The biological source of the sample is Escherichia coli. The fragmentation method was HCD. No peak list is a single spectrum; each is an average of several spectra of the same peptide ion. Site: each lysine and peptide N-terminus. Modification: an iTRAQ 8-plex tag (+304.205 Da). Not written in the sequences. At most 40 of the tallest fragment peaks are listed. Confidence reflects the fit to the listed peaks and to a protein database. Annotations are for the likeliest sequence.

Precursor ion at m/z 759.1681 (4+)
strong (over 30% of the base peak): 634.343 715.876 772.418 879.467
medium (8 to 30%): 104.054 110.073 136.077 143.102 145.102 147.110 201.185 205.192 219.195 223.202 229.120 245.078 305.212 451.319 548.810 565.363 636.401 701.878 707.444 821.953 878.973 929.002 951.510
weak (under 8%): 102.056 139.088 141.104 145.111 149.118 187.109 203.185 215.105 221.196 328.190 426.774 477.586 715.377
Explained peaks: {"y1": 451.319, "y2": 565.363, "y3": 636.401, "y4": 707.444, "y6": 951.510, "b2(2+)": 426.774, "b4(2+)": 548.810, "b6(2+)": 634.343, "b7(2+)": 715.876, "b8(2+)": 772.418, "b9(2+)": 821.953, "b10(2+)": 879.467, "b11(2+)": 929.002, "internal VD-CO": 187.109, "internal VD": 215.105, "internal LD": 229.120, "internal DE": 245.078, "internal LVD": 328.190, "imm(E)": 102.056, "imm(Y)": 136.077, "intact tag": 305.212}
Possible identities:
1. KDEDGNYLVDVILDEAANK (0.99)
Mods: only the fixed ones; Formula: C112[13C]21H217N32[15N]3O44; Calculated monoisotopic mass: 3032.6434 Da; Bonds covered: 13 of 18; Protein match: 6-phosphogluconate dehydrogenase, decarboxylating (gnd, P00350); Position in protein: 242-260; Taxon: Escherichia coli; Stretches of unproven order: K1-D2, E3-D4, G5-N6, D14-E15